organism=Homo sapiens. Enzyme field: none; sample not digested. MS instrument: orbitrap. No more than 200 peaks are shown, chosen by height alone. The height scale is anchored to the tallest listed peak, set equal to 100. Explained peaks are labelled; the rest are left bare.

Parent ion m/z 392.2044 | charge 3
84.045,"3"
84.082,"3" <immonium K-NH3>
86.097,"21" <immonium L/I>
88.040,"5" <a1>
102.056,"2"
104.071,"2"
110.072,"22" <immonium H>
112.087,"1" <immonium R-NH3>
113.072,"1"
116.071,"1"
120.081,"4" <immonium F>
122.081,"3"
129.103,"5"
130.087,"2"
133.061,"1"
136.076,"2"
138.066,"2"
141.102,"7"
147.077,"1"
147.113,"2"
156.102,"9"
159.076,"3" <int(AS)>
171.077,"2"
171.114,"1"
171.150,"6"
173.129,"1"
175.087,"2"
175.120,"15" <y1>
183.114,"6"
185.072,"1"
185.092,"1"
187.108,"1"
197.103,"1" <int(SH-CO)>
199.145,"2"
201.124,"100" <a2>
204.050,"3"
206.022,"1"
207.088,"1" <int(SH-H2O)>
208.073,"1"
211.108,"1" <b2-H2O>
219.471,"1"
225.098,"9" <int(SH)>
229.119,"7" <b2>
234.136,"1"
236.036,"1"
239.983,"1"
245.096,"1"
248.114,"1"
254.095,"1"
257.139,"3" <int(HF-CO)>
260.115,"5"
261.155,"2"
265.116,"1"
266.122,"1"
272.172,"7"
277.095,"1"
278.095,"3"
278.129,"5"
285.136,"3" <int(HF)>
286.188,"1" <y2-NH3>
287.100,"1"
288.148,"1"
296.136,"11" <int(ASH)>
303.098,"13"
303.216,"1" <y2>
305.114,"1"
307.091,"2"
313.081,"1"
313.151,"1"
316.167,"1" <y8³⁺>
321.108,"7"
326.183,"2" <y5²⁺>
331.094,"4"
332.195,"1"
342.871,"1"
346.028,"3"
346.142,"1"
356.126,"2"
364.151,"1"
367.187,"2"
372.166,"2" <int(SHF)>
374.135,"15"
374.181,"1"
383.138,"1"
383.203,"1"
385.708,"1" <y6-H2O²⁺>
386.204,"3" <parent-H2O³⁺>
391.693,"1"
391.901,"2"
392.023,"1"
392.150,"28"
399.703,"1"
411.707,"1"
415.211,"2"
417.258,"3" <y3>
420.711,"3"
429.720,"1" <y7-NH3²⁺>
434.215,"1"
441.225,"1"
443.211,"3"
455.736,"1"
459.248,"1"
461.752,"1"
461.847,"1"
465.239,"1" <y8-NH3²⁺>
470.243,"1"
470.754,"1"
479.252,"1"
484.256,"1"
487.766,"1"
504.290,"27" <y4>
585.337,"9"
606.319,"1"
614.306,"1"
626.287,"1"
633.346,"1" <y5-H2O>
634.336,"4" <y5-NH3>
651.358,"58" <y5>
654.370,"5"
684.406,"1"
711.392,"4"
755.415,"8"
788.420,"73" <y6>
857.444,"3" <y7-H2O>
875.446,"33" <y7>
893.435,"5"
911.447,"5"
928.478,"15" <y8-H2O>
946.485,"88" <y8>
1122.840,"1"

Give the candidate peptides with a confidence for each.
DIASHFSNKR (0.99)